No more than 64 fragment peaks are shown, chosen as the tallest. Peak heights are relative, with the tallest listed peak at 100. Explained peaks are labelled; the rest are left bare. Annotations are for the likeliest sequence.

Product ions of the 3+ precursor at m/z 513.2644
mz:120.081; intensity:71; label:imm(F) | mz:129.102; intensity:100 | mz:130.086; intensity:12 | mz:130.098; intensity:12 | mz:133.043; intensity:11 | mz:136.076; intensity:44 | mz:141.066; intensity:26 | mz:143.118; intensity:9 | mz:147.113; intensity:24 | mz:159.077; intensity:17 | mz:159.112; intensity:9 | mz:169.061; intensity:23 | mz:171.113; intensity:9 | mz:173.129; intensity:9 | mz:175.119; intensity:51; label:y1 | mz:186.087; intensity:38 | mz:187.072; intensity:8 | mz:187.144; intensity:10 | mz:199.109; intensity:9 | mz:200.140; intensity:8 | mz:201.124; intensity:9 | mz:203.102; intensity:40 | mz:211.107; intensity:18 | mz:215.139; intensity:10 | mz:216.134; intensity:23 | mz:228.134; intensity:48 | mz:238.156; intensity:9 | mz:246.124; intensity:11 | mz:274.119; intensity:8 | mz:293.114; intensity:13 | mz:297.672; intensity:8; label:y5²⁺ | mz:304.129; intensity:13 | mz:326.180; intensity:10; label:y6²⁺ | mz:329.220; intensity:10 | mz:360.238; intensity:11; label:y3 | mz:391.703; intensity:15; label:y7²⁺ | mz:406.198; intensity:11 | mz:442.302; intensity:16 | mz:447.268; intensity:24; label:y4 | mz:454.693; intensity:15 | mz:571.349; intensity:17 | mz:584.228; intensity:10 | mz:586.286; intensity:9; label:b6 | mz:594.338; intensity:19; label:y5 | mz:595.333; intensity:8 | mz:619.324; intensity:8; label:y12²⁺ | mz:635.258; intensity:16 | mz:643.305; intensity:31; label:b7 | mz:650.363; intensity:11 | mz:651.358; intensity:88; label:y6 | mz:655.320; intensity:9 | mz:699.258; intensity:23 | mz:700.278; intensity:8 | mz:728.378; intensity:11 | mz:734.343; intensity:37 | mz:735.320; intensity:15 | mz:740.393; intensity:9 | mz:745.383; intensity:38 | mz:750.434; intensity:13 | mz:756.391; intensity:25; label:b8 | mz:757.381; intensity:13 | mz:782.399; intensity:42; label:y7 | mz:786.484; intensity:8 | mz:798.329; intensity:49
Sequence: GDKGDLGLMGFSGKR [99%]
PTMs: none; Calculated monoisotopic mass: 1536.7719 Da; Error: -0.3 ppm; Protein's organism: Dicentrarchus labrax

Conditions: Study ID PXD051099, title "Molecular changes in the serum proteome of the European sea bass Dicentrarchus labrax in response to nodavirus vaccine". Sample species: Dicentrarchus labrax. The study characterises the serum proteome of European sea bass by shotgun proteomics and compares serum from fish vaccinated against red-spotted grouper nervous necrosis nodavirus (RGNNV) with serum from unvaccinated fish. The sample: material: blood serum. Proteins were proteolysed with trypsin. The instrument in this experiment was Orbitrap Exploris 480.